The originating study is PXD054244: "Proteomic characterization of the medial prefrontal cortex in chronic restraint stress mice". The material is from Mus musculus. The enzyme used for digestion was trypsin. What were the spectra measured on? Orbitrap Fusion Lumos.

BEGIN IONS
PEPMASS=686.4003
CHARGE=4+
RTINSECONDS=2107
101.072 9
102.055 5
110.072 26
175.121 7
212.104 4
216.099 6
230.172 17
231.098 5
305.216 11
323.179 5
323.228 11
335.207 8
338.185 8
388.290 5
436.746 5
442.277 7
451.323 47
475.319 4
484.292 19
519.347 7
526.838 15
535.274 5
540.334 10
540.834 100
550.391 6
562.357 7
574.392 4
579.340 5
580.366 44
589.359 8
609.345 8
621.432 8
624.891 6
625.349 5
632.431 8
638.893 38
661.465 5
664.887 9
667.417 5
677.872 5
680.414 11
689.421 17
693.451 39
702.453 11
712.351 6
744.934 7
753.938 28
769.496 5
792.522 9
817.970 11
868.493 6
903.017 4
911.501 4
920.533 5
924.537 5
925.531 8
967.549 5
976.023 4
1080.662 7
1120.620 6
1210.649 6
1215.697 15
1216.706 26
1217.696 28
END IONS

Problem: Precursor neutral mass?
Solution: First m/z − 1.00728, then × 4: 2741.572 Da.

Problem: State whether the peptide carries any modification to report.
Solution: Yes, it has a TMTpro tag on the N-terminus, a TMTpro tag on K3 and a TMTpro tag on K16.

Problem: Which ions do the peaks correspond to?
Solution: y1 451.323, y2 580.366, y3 693.451, y4 792.522, b2 535.274, b3++ 484.292, b4 1080.662, b4++ 540.834, b5++ 589.359, b6++ 638.893, b7++ 689.421, b8++ 753.938, b9++ 817.970, b10++ 868.493, y2-H2O 562.357, b7-H2O++ 680.414, b8-H2O++ 744.934, b11-H2O++ 903.017, int. SQ 216.099, int. TE 231.098, imm Q 101.072, imm E 102.055, whole tag 305.216

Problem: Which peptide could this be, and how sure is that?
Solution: [TMTpro]-DDK[TMTpro]IPVTEQTSQVIEK[TMTpro] [high, 99%]

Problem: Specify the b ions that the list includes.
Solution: b2, b3, b4, b5, b6, b7, b8, b9 and b10.